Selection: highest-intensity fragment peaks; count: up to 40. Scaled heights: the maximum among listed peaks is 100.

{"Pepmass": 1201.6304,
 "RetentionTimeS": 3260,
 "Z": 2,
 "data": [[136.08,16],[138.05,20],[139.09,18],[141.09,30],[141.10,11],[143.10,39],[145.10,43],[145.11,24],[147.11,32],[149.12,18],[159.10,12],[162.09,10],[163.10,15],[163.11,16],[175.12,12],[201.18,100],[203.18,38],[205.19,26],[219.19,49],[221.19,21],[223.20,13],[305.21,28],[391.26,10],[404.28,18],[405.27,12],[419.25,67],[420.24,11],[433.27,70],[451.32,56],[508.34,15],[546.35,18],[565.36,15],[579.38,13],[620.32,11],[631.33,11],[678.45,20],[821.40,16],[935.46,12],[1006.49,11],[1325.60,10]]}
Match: (itraq8)-QLC(cam)DNAGFDATNILNK(itraq8)
ID confidence: 99%
Mods: an iTRAQ 8-plex tag on the N-terminus, carbamidomethylation on C3 and an iTRAQ 8-plex tag on K16 | Chemical formula: C89[13C]14H168N28[15N]2O33S | Theoretical neutral mass: 2401.2521 Da | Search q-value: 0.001 | Protein: T-complex protein 1 subunit eta (CCT7, Q99832) | Protein's organism: Homo sapiens | Measured neutral mass: 2401.246 Da | Order not shown by the fragments: C3-D4, G7-D9, A10-I13
Peak assignments:
| m/z | ion |
|---|---|
| 451.32 | y1 |
| 565.36 | y2 |
| 678.45 | y3 |
| 433.27 | b1 |
| 546.35 | b2 |
| 821.40 | b4 |
| 935.46 | b5 |
| 1006.49 | b6 |
| 1325.60 | b9 |
| 405.27 | a1 |
| 305.21 | tag ion |

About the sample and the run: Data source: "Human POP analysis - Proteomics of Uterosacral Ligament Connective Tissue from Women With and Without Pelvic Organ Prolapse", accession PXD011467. Source organism: Homo sapiens. Proteins were cut into peptides with trypsin. Which instrument? Q Exactive.